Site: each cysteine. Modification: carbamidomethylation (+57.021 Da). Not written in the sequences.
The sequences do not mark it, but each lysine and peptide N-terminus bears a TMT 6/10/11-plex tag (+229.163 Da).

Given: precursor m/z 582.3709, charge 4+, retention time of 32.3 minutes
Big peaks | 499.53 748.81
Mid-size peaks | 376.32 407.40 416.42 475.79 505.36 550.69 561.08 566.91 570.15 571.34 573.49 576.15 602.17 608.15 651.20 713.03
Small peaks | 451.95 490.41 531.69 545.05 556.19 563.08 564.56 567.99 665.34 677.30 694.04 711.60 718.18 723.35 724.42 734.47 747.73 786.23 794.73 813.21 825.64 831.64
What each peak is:
y(1): 376.32
y(2): 505.36
y(5): 734.47
y(6): 831.64
y(6)^2: 416.42
b(8)^2: 713.03
b(8)^3: 475.79
b(9)^2: 748.81
b(9)^3: 499.53
b(11)^2: 825.64
b(13)^3: 608.15
b(14)^3: 651.20
Shortlist: {"VKKPAAAAAPGTAEK": 0.99}
Mods: only the fixed ones; Precursor error: -0.4 ppm; Matched intensity: 52%; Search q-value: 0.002; Species: Homo sapiens; Measured neutral mass: 2325.454 Da; Cleavage: one end was not made by the enzyme; Stretches of unproven order: V1-A8, T12-A13

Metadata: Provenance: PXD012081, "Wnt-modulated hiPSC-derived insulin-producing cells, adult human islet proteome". The specimen is from Homo sapiens. Experimental condition: run type: fraction series; material: hiPSC-derived pancreatic endocrine cells and adult pancreatic islets (mixed in TMT pool); extract: basic pH reversed-phase peptide fraction. For digestion, trypsin was used. Instrument: Orbitrap Fusion; fragmentation: CID. MS2 resolution: low (0.5 m/z tolerance).